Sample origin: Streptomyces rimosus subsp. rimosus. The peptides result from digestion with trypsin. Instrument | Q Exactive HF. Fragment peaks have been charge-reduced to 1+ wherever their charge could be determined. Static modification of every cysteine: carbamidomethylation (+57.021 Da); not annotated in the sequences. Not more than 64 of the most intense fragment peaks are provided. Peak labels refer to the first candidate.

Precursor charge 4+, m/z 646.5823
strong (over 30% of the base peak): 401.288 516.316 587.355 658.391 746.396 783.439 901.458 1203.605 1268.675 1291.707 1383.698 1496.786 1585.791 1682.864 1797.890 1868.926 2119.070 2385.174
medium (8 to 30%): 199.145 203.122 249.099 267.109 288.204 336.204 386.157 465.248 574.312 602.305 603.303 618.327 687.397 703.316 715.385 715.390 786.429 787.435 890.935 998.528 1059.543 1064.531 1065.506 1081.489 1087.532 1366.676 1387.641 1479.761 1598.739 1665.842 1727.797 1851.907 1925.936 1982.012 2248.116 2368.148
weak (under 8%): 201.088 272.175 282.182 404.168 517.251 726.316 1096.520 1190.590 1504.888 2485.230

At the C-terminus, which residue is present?
R (arginine).

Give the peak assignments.
288.20	y2 +IR
401.29	y3 +I
516.32	y4 +D
587.36	y5 +A
658.39	y6 +A
787.44	y7 +E
998.53	y9 +PN
1268.68	y11 +RN
1383.70	y12 +D
1496.79	y13 +L
1797.89	y15 +DW
1868.93	y16 +A
1982.01	y17 +L
2119.07	y18 +H
2248.12	y19 +E
2385.17	y20 +H
199.15	b2 +VV
336.20	b3 +H
465.25	b4 +E
602.31	b5 +H
715.39	b6 +L
786.43	b7 +A
901.46	b8 +D
1087.53	b9 +W
1585.79	b13
1925.94	b16 +PNE
1366.68	y12-NH3
1479.76	y13-NH3
890.94	y15-NH3++
1851.91	y16-NH3
2368.15	y20-NH3
574.31	a5
687.40	a6
1059.54	a9
201.09	int EA
249.10	int HE-H2O
267.11	int HE
386.16	int HEH-H2O
404.17	int HEH
517.25	int HEHL

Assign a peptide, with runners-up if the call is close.
VVHEHLADWLDRNPNEAADIIR
Estimated probability: 0.99
Other contenders: nothing close

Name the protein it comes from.
DNA gyrase subunit B (gyrBR2, A0ABY3Z3I6), residues 397 to 418.